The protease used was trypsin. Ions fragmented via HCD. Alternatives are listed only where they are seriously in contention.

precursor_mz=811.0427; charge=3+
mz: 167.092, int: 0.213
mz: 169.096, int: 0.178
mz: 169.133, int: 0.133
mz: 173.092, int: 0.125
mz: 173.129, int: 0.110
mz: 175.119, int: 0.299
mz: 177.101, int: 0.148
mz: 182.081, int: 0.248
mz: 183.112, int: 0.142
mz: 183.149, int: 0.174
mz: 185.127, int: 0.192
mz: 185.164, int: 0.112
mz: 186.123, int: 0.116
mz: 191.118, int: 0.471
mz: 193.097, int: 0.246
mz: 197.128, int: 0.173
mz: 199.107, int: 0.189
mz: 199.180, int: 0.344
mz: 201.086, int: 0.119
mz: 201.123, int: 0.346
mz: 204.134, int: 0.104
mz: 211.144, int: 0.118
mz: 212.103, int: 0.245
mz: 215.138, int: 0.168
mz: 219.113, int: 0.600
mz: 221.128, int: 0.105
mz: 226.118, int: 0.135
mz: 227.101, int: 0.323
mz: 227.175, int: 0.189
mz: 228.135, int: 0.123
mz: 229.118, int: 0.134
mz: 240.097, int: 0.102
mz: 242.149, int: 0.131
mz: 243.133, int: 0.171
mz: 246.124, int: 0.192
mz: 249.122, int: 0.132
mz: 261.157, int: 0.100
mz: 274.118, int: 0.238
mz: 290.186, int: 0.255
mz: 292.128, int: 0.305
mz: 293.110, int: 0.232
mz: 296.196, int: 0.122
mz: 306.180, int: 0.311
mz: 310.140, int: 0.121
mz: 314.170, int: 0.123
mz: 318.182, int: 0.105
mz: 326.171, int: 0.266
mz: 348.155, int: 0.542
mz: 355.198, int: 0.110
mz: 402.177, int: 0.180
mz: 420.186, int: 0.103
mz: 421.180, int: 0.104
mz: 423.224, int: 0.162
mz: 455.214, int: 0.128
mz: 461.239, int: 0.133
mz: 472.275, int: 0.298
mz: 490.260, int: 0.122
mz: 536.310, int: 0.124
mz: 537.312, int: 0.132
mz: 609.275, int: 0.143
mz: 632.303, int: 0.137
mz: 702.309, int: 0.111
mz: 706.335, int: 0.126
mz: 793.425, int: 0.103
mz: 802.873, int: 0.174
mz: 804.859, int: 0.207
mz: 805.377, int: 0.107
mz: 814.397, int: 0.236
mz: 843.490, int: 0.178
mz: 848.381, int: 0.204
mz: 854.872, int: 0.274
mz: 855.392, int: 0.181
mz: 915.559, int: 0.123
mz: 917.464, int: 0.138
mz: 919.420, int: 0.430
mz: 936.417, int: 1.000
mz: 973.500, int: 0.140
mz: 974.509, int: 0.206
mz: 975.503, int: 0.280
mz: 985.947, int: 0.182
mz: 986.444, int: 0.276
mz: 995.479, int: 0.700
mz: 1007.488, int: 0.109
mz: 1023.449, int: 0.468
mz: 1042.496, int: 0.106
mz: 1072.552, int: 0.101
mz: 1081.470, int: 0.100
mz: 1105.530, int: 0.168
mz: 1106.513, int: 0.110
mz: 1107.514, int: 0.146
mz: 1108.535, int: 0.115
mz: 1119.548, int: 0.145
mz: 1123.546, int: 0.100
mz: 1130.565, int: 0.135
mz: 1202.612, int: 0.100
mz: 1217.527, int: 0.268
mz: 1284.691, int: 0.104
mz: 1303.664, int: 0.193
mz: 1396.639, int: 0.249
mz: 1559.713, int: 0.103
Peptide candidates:
1. FAELVYTGFWH(+57.02)SPEC(+57.02)EFVR - good
Monoisotopic mass: 2430.1103 Da
Precursor error: -1.7 ppm
Intensity explained: 26%
Backbone bonds with an ion: 10 of 18
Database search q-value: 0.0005
Neutral mass: 2430.106 Da
Annotation:
y1: 175.119
a2: 191.118
b2: 219.113
int. AEL: 314.170
b3: 348.155
y6^2: 420.186
b4: 461.239
y9^2: 609.275
y10^2: 702.309
parent-NH3^3: 805.377
y13^2: 854.872
y7: 936.417
y15^2: 985.947
y15^2 13C: 986.444
y8: 1023.449
y16^2: 1042.496
y9: 1217.527